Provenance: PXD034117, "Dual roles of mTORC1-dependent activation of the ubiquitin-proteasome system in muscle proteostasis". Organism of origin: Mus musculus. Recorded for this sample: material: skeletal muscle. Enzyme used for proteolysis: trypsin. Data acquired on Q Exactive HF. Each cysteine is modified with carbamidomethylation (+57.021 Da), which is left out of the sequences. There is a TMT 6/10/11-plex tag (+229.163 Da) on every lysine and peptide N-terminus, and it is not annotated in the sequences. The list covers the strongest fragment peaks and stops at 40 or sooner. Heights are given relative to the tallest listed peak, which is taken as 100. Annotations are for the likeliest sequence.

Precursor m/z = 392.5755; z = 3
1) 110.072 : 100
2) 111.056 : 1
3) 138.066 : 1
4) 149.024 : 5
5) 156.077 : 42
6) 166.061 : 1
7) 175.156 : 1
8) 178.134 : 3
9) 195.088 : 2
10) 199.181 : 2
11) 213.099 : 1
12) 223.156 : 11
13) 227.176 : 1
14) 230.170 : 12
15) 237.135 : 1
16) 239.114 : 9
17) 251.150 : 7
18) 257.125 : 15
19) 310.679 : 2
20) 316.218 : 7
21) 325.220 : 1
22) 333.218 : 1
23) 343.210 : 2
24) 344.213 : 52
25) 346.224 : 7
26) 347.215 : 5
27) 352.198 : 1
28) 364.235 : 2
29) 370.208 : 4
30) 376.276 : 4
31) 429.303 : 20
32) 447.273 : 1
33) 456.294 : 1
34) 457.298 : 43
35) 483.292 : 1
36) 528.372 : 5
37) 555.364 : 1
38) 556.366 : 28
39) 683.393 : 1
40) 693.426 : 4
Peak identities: 156.077: y1; 257.125: y2; 370.208: y3; 483.292: y4; 310.679: y5++; 344.213: b1; 457.298: b2; 556.366: b3; 693.426: b4; 347.215: b4++; 138.066: y1-H2O; 239.114: y2-H2O; 352.198: y3-H2O; 316.218: a1; 429.303: a2; 528.372: a3; 199.181: internal-II-CO; 223.156: internal-HI-CO; 227.176: internal-II; 237.135: internal-VH; 251.150: internal-HI; 364.235: internal-HII; 110.072: immonium H; 230.170: cleaved tag
Rank 1: NLVHIITH
Probability: 0.99
Elemental formula: C51[13C]4H91N14[15N]O13
Theoretical neutral mass: 1174.7025 Da
Source protein: Myosin regulatory light chain 2, ventricular/cardiac muscle isoform (Myl2, P51667)
Residues: 154-161